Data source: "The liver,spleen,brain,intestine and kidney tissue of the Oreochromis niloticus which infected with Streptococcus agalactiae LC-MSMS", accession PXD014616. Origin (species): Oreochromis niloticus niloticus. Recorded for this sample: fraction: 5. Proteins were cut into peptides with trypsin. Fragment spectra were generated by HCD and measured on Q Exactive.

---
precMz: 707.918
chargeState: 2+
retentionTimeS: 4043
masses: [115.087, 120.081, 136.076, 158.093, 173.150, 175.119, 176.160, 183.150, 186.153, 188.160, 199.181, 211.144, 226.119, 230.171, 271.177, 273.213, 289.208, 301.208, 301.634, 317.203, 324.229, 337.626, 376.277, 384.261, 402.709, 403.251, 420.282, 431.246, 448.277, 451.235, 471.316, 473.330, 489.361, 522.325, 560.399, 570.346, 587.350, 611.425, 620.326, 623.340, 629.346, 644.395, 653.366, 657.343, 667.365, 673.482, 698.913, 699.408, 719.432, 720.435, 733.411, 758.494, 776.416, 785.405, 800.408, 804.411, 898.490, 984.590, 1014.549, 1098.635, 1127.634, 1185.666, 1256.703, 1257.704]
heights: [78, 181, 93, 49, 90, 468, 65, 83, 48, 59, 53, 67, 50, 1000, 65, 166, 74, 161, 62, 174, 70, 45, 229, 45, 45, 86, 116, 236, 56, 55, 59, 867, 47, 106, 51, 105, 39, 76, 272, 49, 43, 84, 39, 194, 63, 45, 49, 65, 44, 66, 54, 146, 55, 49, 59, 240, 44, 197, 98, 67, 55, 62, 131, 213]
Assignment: (+229.16)-SNPEFPILIR - 0.99
Formula: C63[13C]4H108N15[15N]O17; Calculated mass: 1413.8183 Da; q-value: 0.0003
Fragment assignments:
120.081 → Imm-F
158.093 → y1-NH3
175.119 → y1
230.171 → cleaved tag
271.177 → y2-NH3
289.208 → a1
317.203 → b1
324.229 → PIL internal
384.261 → y3-NH3
403.251 → a2
431.246 → b2
611.425 → y5
629.346 → a4
657.343 → b4
698.913 → prec-H2O(2+)
699.408 → prec-NH3(2+)
758.494 → y6
776.416 → a5
804.411 → b5
984.590 → y8
1014.549 → b7
1098.635 → y9
1127.634 → b8